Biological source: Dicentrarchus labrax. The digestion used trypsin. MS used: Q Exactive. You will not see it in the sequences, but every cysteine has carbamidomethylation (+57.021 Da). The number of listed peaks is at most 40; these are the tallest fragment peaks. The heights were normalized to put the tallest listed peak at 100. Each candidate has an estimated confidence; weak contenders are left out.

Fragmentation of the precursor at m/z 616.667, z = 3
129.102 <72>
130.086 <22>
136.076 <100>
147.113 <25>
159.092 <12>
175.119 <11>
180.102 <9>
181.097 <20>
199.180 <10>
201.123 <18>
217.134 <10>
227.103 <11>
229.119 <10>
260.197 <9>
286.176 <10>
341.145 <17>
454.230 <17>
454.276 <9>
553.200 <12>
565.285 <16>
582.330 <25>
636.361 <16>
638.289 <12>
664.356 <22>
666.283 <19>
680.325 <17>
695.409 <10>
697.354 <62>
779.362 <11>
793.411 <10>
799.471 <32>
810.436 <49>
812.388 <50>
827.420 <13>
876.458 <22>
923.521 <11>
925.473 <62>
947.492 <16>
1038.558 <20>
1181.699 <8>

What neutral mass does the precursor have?
Evaluating 3 × (m/z − 1.00728) gives 1846.979 Da.

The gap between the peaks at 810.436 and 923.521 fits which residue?
For a gap of 113.085, the match is leucine or isoleucine (L/I), with residue mass 113.084.

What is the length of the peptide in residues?
It has 16 residues.

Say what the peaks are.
{"y(1)": 147.113, "y(2)": 260.197, "y(4)": 454.276, "y(5)": 582.330, "y(7)": 812.388, "y(8)": 925.473, "y(9)": 1038.558, "b(2)": 229.119, "b(6)": 697.354, "b(7)": 810.436, "b(8)": 923.521, "y(1)-H2O": 129.102, "y(1)-NH3": 130.086, "b(6)-NH3": 680.325, "b(7)-NH3": 793.411, "a(2)": 201.123, "internal PE": 227.103, "internal PEN": 341.145, "internal PENI": 454.230}

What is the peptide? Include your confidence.
1) DLKPENILLDDQGHIK (secure, 99%)